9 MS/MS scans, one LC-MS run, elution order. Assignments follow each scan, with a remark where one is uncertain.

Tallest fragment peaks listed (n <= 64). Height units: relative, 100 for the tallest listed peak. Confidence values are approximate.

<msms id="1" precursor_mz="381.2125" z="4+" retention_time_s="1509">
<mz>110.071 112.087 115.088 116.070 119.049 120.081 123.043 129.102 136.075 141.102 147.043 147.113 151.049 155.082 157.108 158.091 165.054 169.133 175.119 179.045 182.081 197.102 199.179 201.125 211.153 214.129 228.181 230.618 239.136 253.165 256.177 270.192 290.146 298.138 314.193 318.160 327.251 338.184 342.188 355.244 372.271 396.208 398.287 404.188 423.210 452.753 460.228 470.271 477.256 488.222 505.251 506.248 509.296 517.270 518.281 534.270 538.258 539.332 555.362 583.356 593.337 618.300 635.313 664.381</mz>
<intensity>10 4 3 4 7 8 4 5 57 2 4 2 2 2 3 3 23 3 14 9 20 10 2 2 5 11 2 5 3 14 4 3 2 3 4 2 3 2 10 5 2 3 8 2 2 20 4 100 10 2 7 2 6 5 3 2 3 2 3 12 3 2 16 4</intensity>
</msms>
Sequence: GRQYLLRPGE(me)YR (prob. 0.85) or something else (prob. 0.15)
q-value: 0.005
Interpreted peaks: 112.087 -> immonium R-NH3, 136.075 -> immonium Y, 157.108 -> y1-H2O, 158.091 -> y1-NH3, 175.119 -> y1, 197.102 -> b2-NH3, 214.129 -> b2, 298.138 -> internal PGE(me), 314.193 -> a3, 318.160 -> y5 2+, 338.184 -> y2, 342.188 -> b3, 396.208 -> y6 2+, 452.753 -> y7 2+, 477.256 -> a4, 488.222 -> b4-NH3, 505.251 -> b4, 509.296 -> y8 2+, 538.258 -> y4, 635.313 -> y5

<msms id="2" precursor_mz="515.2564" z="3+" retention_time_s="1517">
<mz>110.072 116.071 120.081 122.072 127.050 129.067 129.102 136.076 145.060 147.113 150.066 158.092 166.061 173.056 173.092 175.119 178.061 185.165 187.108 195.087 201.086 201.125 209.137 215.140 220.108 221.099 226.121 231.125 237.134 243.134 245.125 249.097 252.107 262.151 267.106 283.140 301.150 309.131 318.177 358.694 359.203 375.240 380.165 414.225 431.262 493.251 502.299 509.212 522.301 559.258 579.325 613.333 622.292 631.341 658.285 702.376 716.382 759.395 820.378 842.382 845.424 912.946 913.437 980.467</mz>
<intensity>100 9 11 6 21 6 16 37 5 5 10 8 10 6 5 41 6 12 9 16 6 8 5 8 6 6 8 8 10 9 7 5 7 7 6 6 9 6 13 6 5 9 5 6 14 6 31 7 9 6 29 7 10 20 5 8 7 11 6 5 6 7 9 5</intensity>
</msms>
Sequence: IGGHGAEYGAEALE(me)R (prob. 0.90)
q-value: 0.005
Interpreted peaks: 110.072 -> immonium H, 129.067 -> internal GA, 136.076 -> immonium Y, 158.092 -> y1-NH3, 173.092 -> internal AE-CO, 175.119 -> y1, 195.087 -> internal GH, 201.086 -> internal AE, 252.107 -> internal GGH, 301.150 -> y2-NH3, 309.131 -> internal GGHG, 318.177 -> y2, 431.262 -> y3, 493.251 -> b6, 502.299 -> y4, 613.333 -> y5-H2O, 622.292 -> b7, 631.341 -> y5, 702.376 -> y6, 759.395 -> y7, 842.382 -> b9

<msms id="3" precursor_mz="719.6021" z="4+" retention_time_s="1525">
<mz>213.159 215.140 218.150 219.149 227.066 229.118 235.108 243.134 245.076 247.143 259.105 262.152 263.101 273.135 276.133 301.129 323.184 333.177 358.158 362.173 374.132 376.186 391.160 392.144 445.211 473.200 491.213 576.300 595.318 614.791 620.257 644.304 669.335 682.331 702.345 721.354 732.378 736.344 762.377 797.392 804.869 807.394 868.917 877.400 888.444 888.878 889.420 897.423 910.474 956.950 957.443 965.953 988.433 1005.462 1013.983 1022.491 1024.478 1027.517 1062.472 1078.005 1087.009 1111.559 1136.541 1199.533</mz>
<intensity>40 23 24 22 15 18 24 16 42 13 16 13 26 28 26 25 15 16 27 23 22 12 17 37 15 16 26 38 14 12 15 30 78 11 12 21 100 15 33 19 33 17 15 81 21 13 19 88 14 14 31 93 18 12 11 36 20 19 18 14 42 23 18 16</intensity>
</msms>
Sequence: VLEDFVEIHGKHNERQDD(-h2o)HGYISR (prob. 0.40) or VLEDFVEIHGKHNERQD(-h2o)DHGYISR (prob. 0.40) or VLEDFVEIHGKHNE(-h2o)RQDDHGYISR (prob. 0.05) or something else (prob. 0.15)
The site of the modification is ambiguous.
From protein: Alpha-crystallin A chain (Cryaa, P24622)
Interpreted peaks (top candidate): 213.159 -> b2, 262.152 -> y2, 323.184 -> internal HGK, 358.158 -> y9 3+, 362.173 -> internal DFV, 374.132 -> internal EDF-H2O, 376.186 -> internal FVE, 392.144 -> internal EDF, 491.213 -> internal EDFV, 595.318 -> y5, 614.791 -> y10 2+, 644.304 -> y16 3+, 732.378 -> y6, 736.344 -> y12 2+, 804.869 -> y13 2+, 868.917 -> y14 2+, 897.423 -> y15 2+, 956.950 -> y16-H2O 2+, 957.443 -> y16-NH3 2+, 965.953 -> y16 2+, 1013.983 -> y17-NH3 2+, 1022.491 -> y17 2+, 1078.005 -> y18-H2O 2+, 1087.009 -> y18 2+, 1136.541 -> y19 2+

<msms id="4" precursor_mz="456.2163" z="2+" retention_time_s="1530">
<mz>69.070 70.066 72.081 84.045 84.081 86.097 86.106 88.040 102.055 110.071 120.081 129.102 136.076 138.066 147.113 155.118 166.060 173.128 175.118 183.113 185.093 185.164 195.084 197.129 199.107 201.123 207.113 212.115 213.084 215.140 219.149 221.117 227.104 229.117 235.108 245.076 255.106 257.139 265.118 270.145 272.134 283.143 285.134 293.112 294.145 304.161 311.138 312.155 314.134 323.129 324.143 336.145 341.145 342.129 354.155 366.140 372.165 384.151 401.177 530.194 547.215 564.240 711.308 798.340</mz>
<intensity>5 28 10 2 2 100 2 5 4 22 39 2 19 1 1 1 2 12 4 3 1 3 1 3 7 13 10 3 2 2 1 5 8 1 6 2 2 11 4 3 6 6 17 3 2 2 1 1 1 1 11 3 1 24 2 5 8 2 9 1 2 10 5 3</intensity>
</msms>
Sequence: ISFYED(-h2o)R (prob. 0.90)
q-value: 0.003
From protein: Gamma-crystallin S (Crygs, O35486)
Interpreted peaks: 84.045 -> immonium E-H2O, 86.097 -> immonium L/I, 102.055 -> immonium E, 120.081 -> immonium F, 136.076 -> immonium Y, 173.128 -> a2, 175.118 -> y1, 183.113 -> b2-H2O, 201.123 -> b2, 207.113 -> internal SF-CO, 235.108 -> internal SF, 255.106 -> y2-NH3, 265.118 -> internal YE-CO, 272.134 -> y2, 283.143 -> internal FY-CO, 293.112 -> internal YE, 311.138 -> internal FY, 384.151 -> y3-NH3, 401.177 -> y3, 547.215 -> y4-NH3, 564.240 -> y4, 711.308 -> y5, 798.340 -> y6

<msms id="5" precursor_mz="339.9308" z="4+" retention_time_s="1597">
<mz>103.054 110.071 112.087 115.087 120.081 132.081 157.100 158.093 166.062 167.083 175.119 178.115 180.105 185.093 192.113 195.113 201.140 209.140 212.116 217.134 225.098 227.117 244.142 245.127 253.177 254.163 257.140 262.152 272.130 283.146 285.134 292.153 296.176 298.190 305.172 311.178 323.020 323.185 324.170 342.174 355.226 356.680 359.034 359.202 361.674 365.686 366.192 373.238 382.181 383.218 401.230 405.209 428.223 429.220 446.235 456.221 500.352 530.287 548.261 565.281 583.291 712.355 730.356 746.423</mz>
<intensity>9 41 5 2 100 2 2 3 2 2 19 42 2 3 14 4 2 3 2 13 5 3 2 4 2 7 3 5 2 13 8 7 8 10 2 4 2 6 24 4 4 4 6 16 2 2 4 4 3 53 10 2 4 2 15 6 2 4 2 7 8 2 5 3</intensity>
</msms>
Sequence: unassigned

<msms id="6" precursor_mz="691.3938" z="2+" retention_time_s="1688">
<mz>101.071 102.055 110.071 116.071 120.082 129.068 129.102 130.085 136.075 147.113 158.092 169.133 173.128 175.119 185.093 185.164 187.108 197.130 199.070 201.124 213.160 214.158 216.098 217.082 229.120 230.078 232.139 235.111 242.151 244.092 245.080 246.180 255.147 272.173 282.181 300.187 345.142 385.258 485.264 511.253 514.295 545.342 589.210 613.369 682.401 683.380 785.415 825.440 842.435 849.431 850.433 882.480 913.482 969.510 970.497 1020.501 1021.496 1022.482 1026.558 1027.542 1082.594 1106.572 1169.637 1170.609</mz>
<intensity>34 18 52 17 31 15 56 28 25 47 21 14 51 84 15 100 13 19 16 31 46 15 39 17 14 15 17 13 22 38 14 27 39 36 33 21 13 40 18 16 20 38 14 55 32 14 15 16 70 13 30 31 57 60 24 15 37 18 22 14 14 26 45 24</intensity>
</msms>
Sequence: VISLSGE(me)HSIIGR (prob. 0.90)
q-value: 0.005
From protein: Superoxide dismutase [Cu-Zn] (Sod1, P08228)
Interpreted peaks: 110.071 -> immonium H, 158.092 -> y1-NH3, 175.119 -> y1, 185.164 -> a2, 213.160 -> b2, 232.139 -> y2, 282.181 -> b3-H2O, 300.187 -> b3, 485.264 -> y9 2+, 545.342 -> y5, 682.401 -> y6, 882.480 -> y8, 969.510 -> y9, 1082.594 -> y10, 1169.637 -> y11

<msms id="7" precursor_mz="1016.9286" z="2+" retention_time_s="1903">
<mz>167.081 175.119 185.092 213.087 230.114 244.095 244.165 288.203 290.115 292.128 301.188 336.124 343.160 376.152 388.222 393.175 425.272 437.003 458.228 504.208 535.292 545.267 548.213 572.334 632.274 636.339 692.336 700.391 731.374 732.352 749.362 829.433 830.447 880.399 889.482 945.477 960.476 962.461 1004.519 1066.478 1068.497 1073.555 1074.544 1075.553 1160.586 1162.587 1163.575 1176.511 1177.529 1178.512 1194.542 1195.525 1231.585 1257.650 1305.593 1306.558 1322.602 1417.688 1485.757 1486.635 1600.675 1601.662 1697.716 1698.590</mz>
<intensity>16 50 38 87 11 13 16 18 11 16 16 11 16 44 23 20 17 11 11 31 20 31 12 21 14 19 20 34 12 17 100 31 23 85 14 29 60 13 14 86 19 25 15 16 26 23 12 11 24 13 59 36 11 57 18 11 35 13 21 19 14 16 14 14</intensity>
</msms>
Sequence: GDYPDYQQWMGFSD(-h2o)SVR (prob. 0.60) or GDYPDYQQWMGFSDS(-h2o)VR (prob. 0.20) or something else (prob. 0.20)
The site of the modification is ambiguous.
Interpreted peaks (top candidate): 175.119 -> y1, 292.128 -> internal GFS, 336.124 -> b3, 376.152 -> internal DYP, 458.228 -> y4, 504.208 -> internal PDYQ, 545.267 -> y5, 692.336 -> y6, 749.362 -> y7, 880.399 -> y8, 1066.478 -> y9, 1176.511 -> y10-H2O, 1177.529 -> y10-NH3, 1194.542 -> y10, 1305.593 -> y11-NH3, 1322.602 -> y11, 1600.675 -> y13, 1697.716 -> y14

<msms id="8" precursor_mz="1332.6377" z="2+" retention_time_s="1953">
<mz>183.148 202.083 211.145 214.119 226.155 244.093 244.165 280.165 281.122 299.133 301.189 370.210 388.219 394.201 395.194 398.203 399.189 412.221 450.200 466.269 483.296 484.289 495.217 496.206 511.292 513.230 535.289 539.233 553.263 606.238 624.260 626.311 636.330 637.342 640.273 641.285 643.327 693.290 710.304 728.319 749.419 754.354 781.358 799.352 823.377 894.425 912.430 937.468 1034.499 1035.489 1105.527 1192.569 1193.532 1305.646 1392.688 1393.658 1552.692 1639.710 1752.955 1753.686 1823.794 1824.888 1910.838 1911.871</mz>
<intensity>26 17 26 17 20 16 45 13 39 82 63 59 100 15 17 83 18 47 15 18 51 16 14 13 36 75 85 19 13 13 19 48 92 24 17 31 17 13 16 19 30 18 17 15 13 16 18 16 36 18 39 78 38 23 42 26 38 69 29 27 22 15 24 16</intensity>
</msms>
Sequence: LPSNVDQSALSC(cam)SLSAD(-h2o)GMLTFSGPK (prob. 0.90)
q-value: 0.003
From protein: Alpha-crystallin A chain (Cryaa, P24622)
Interpreted peaks: 183.148 -> a2, 202.083 -> internal SN, 211.145 -> b2, 214.119 -> internal NV, 226.155 -> y2-H2O, 244.093 -> internal DQ, 244.165 -> y2, 280.165 -> b3-H2O, 281.122 -> internal PSN-H2O, 299.133 -> internal PSN, 301.189 -> y3, 370.210 -> y4-H2O, 388.219 -> y4, 394.201 -> b4-H2O, 395.194 -> b4-NH3, 398.203 -> internal PSNV, 412.221 -> b4, 483.296 -> a5, 511.292 -> b5, 513.230 -> internal PSNVD, 535.289 -> y5, 626.311 -> b6, 636.330 -> y6, 641.285 -> internal PSNVDQ, 749.419 -> y7, 894.425 -> b9-H2O, 912.430 -> b9, 937.468 -> y9, 1034.499 -> y10, 1105.527 -> y11, 1192.569 -> y12, 1305.646 -> y13, 1392.688 -> y14, 1552.692 -> y15

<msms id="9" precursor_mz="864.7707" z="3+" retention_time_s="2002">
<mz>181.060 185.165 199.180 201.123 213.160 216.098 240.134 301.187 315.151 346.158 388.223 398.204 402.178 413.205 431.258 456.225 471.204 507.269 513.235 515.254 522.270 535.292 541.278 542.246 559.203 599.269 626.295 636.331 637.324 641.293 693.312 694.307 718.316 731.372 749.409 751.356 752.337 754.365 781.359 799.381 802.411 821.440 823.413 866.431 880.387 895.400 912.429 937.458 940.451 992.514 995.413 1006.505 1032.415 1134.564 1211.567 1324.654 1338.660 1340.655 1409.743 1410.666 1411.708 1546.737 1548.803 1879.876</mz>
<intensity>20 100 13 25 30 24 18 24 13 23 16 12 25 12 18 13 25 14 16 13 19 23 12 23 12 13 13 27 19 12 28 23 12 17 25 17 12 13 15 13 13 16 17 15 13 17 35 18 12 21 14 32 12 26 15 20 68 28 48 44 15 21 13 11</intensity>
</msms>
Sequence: VLSGAWVGFEHAGFQGQQYVLE(me)R (prob. 0.35) or something else (prob. 0.65)
Interpreted peaks: 185.165 -> a2, 213.160 -> b2, 216.098 -> internal SGA, 431.258 -> y3, 821.440 -> y6, 940.451 -> y16 2+, 1006.505 -> y8, 1134.564 -> y9, 1338.660 -> y11, 1409.743 -> y12, 1546.737 -> y13, 1879.876 -> y16

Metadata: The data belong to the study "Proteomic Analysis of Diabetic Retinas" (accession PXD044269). Sampled organism(s): Mus musculus. The study asks how diabetes changes the retinal proteome and O-glycoproteome in mice. Retinas from streptozotocin-induced diabetic and vehicle-treated control mice were taken 12 weeks after injection and analysed by global GeLC-MS/MS proteomics, with a separate O-glycan enriched workflow. Recorded for this sample: strain: C57BL/6J; material: retina; extract: global proteome (no glycan enrichment). Proteolytic enzyme: trypsin. Acquired on LTQ Orbitrap Velos with HCD.